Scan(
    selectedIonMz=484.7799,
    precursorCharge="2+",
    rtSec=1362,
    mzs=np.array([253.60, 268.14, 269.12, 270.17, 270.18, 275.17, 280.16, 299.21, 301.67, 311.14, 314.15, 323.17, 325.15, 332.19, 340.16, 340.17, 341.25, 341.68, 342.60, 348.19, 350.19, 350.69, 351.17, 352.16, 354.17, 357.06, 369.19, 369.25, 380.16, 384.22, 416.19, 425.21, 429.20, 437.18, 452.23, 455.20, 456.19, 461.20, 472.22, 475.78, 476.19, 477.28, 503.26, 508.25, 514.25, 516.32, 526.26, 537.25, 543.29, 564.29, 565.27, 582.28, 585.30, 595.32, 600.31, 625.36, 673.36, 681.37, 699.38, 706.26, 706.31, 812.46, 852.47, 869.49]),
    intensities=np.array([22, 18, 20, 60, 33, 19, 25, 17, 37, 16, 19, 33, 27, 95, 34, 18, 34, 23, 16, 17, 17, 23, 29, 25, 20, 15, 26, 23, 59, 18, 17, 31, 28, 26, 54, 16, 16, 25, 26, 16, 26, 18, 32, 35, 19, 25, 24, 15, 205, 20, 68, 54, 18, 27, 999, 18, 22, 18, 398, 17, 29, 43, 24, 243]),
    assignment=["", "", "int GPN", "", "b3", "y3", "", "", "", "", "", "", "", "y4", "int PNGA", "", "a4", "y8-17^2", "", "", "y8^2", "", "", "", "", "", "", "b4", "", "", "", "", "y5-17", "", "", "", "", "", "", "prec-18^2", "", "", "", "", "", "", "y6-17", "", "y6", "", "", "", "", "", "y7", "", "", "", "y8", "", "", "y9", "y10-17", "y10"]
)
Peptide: VGLVGPNGAGK
ID confidence: confident
PTMs: none
Molecular formula: C42H73N13O13
Intensity explained: 65%
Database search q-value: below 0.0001
Taxon: Caulobacter vibrioides

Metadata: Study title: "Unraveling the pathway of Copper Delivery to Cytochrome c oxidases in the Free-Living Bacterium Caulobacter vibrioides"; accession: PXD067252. Derived from Caulobacter vibrioides NA1000. Sample details: strain: NA1000; material: whole cells. Peptides were generated by digestion with trypsin. The spectra were recorded on timsTOF Pro.